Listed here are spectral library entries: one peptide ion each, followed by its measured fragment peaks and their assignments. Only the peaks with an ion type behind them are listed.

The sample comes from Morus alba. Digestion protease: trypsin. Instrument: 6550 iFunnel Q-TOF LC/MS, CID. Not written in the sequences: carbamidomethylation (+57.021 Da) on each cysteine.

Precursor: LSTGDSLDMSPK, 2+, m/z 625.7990
86.096, 100 <immonium L/I>;
74.060, 62 <immonium T>;
1050.486, 49 <y10>;
201.124, 46 <b2>;
173.126, 45 <a2>;
892.406, 38 <y8>;
949.415, 28 <y9>;
777.367, 27 <y7>;
525.740, 26 <y10++>;
616.793, 26 <prec-H2O++>;
226.152, 25 <y2-H2O>;
569.262, 17 <y11++>;
331.202, 17 <y3>;
1137.495, 16 <y11>;
516.731, 16 <y10-H2O++>
Posterior probability: 0.99

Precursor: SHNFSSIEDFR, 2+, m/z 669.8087
322.182, 100 <y2>;
1114.519, 55 <y9>;
339.138, 53 <b3>;
853.401, 46 <y7>;
158.091, 43 <y1-NH3>;
86.097, 40 <immonium L/I>;
491.737, 39 <y8-H2O++>;
120.078, 30 <immonium F>;
626.289, 23 <y10++>;
110.070, 21 <immonium H>
Posterior probability: 0.99

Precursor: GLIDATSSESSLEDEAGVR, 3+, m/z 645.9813
86.095, 100 <immonium L/I>;
171.111, 31 <b2>;
402.244, 26 <y4>;
143.118, 25 <a2>;
775.356, 22 <y7>;
571.305, 20 <b6>;
331.203, 18 <y3>;
175.118, 14 <y1>;
531.293, 14 <y5>;
888.440, 13 <y8>;
72.081, 13 <immonium V>;
1062.502, 12 <y10>;
640.330, 12 <b7-H2O>;
379.181, 12 <y7-H2O++>;
1348.591, 11 <y13-NH3>;
444.722, 11 <y8++>
Posterior probability: 0.90